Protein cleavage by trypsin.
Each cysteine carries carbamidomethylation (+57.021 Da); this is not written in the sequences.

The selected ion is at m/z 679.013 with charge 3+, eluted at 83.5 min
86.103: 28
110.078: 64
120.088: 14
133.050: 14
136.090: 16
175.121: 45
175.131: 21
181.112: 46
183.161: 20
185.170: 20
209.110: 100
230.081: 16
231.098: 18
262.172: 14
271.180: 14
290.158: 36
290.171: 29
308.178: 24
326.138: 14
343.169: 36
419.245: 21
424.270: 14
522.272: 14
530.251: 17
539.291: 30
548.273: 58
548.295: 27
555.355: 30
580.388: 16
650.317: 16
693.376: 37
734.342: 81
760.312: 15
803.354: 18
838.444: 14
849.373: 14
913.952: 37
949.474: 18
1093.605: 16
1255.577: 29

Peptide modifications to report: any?
Yes, it carries deamidation on N12.

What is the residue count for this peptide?
18 residues long.

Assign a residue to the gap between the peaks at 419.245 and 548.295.
The distance between the peaks is 129.050, which fits the residue mass of glutamate (E), 129.043.

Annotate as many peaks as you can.
136.09: y_2-NH3++, 175.12: y_1, 181.11: a_2, 209.11: b_2, 230.08: internal ND, 271.18: y_2-NH3, 290.16: b_3-H2O, 308.18: b_3, 343.17: internal RN(+0.98)A, 419.25: y_3, 424.27: internal PLGR, 539.29: internal PLGRN(+0.98), 548.30: y_4, 650.32: b_6, 693.38: y_12++, 734.34: y_6, 849.37: y_7, 913.95: y_16++, 949.47: y_17++, 1255.58: y_11-NH3

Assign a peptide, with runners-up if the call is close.
HAVINDLPLGRN(+0.98)ADEMLR
ID confidence: high, 98%

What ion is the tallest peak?
It is b_2 at m/z 209.110: the first 2 residues (HA), charge 1+.

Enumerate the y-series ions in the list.
y1, y3, y4, y6, y7, y12, y16 and y17.

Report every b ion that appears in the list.
b2, b3 and b6.